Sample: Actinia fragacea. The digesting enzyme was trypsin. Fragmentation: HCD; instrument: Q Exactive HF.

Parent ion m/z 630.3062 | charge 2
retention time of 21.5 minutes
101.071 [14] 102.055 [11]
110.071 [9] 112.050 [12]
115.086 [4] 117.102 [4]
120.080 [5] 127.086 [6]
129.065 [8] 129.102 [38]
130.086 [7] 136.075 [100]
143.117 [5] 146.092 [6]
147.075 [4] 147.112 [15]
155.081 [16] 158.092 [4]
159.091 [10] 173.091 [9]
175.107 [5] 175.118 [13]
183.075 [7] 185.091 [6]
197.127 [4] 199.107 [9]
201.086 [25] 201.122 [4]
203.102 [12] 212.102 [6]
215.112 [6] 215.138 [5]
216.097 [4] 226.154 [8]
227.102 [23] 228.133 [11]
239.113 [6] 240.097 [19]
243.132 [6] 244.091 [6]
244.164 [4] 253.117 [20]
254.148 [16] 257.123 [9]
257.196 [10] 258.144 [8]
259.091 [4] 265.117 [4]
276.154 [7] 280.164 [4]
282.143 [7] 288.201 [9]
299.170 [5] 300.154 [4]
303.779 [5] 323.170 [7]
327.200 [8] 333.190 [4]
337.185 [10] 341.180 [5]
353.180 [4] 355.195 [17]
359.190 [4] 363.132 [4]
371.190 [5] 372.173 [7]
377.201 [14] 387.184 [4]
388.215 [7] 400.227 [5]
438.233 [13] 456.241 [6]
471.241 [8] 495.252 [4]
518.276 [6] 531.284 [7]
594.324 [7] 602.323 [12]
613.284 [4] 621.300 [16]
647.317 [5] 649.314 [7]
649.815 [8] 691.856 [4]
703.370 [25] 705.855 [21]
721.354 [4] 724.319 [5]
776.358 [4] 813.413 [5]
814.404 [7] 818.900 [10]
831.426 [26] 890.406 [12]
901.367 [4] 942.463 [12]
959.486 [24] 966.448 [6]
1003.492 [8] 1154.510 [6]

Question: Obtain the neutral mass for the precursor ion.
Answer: 1258.598 Da, which is the difference m/z − 1.00728 multiplied by 2.

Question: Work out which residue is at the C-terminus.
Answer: Residue: lysine (K).

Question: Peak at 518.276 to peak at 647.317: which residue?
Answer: Measured gap 129.041 versus residue mass 129.043: a match to glutamate (E).

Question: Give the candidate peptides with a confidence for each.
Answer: QQINEELEEK
Est. probability: 99%

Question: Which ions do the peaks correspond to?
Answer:
y(1)-H2O+ 129.10
b(2)-NH3+ 240.10
precursor-H2O++ 621.30
y(1)+ 147.11
a(1)+ 101.07
y(7)+ 890.41
immonium E 102.06
b(2)+ 257.12
y(8)+ 1003.49
y(2)-H2O+ 258.14
y(2)+ 276.15
y(1)-NH3+ 130.09
y(4)+ 518.28
b(8)-H2O+ 966.45
b(2)-H2O+ 239.11
y(5)+ 647.32
b(6)-H2O+ 724.32
y(3)-H2O+ 387.18
y(6)+ 776.36
b(3)-NH3+ 353.18
b(5)+ 613.28

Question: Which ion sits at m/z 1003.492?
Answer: The peak at m/z 1003.492 comes from y(8)+, that is, the last 8 residues (INEELEEK), charge 1+.

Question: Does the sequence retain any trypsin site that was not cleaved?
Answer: None.

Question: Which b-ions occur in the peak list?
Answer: b2 and b5.